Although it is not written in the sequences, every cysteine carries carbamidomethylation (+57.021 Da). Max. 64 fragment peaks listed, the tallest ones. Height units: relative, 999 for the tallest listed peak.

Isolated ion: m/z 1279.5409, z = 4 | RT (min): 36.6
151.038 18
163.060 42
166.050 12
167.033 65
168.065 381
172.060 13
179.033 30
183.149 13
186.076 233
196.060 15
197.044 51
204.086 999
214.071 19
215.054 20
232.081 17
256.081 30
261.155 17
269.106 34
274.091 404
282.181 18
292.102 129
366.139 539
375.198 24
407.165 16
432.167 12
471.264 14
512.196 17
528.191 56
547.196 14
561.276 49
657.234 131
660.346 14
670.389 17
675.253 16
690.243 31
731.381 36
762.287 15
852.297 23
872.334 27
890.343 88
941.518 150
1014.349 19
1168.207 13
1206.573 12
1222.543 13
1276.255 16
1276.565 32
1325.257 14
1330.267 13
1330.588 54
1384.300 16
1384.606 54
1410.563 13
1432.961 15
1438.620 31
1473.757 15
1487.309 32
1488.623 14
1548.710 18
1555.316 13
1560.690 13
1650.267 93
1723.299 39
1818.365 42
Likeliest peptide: MHYDQSQPPYYN[+2018.7084]VTAM[+15.9949]NVPIAVWNGGK
Conf.: strong, 90%
Modifications: an N-glycan of composition HexNAc3Hex6Fuc1NeuAc1 on N12 and oxidation on M16
Formula: C216H328N40O98S2
Precursor error: -0.2 ppm
Matched intensity: 81%
Bond coverage: 14 of 26
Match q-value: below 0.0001
Order not shown by the fragments: M1-H2, P8-Y11, N12-V13, T14-V18, P19-I20, G25-K27
Annotation:
168.065: ox HexNAc-2H2O
186.076: ox HexNAc-H2O
204.086: ox HexNAc
261.155: y3
269.106: b2
274.091: ox NeuAc-H2O
282.181: int PIA
292.102: ox NeuAc
366.139: ox HexHexNAc
375.198: y4
432.167: b3
471.264: y9 2+
512.196: ox HexHexNAcFuc
528.191: ox Hex2HexNAc
547.196: b4
561.276: y5
657.234: ox HexHexNAcNeuAc
660.346: y6
675.253: b5
731.381: y7
762.287: b6
872.334: b7-H2O
890.343: b7
941.518: y9
1168.207: Y2 3+
1410.563: b11
1473.757: y14
1548.710: Y0 2+
1650.267: Y1 2+
1723.299: Y1+Fuc 2+

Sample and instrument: The sample was digested using trypsin. Precursor fragmentation: HCD.